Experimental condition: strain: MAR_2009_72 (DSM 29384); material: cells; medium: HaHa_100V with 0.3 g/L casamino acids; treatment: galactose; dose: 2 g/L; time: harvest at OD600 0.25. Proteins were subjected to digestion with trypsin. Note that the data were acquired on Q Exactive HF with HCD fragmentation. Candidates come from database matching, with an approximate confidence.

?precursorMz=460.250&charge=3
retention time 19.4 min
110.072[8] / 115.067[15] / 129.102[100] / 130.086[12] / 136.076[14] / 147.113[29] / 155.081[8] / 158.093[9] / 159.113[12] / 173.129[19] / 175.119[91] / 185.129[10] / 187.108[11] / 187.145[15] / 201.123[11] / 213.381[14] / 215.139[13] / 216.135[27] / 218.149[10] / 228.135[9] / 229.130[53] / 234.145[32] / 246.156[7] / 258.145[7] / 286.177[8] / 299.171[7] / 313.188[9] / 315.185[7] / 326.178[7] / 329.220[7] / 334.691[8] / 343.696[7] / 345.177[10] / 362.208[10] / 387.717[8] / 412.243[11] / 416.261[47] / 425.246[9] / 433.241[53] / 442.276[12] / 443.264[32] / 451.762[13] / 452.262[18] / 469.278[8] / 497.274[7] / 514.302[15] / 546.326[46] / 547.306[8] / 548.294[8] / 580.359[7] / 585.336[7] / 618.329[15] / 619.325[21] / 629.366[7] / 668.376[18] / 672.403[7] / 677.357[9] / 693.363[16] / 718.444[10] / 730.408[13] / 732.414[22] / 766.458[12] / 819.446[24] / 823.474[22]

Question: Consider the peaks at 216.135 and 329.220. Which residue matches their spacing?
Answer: The spacing of 113.085 matches leucine or isoleucine (L/I), whose residue mass is 113.084.

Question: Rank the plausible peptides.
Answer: {"SKINAATM(+15.99)IAQSK": "99%"}

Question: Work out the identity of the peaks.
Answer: 129.10 (y1-H2O); 130.09 (y1-NH3); 147.11 (y1); 216.14 (b2); 234.15 (y2); 299.17 (internal-INA); 313.19 (internal-IAQ); 329.22 (b3); 334.69 (b7-H2O 2+); 343.70 (b7 2+); 345.18 (y3-NH3); 362.21 (y3); 433.24 (y4); 443.26 (b4); 497.27 (b5-NH3); 514.30 (b5); 546.33 (y5); 585.34 (b6); 629.37 (y6-CH4SO); 668.38 (b7-H2O); 693.36 (y6); 730.41 (y7-CH4SO)

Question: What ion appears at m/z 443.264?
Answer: mz=443.264; ion=b4; description=the first 4 residues (SKIN), charge 1+

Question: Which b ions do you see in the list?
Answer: b2, b3, b4, b5, b6 and b7.